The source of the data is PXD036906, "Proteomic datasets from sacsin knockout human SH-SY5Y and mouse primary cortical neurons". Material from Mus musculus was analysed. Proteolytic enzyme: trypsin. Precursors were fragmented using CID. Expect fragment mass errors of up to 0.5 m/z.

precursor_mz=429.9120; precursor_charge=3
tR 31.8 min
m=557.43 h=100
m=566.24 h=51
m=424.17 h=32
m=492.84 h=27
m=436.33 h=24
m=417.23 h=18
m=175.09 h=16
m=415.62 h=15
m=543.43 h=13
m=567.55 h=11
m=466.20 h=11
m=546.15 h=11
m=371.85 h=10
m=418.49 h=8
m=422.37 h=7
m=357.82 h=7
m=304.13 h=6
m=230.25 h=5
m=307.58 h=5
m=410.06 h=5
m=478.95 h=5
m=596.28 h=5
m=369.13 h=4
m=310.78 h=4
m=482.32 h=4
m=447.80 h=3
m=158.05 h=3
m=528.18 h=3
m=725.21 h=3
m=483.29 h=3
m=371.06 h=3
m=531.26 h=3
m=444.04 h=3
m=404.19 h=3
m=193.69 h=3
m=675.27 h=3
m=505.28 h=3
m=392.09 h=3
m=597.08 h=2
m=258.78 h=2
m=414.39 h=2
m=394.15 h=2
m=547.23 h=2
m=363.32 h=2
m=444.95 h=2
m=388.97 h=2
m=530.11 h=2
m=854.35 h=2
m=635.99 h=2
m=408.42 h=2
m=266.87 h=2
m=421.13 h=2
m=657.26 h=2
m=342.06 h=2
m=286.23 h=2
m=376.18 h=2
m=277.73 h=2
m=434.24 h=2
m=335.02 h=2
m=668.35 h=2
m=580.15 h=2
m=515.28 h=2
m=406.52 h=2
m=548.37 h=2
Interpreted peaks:
m/z 175.09: y1
m/z 304.13: y2
m/z 417.23: y3
m/z 546.15: y4
m/z 675.27: y5
m/z 193.69: b1²⁺
m/z 371.85: b4²⁺
m/z 436.33: b5²⁺
m/z 492.84: b6²⁺
m/z 557.43: b7²⁺
m/z 158.05: y1-NH3
m/z 482.32: b2-NH3
m/z 424.17: precursor-H2O³⁺
m/z 547.23: y4 isotope
Best match: (+229.16)-RLNEELER
Assignment confidence: low
Competing matches: (+229.16)-RINEEIER [low]
Mass alone cannot separate the I and L versions.
Neutral mass: 1286.714 Da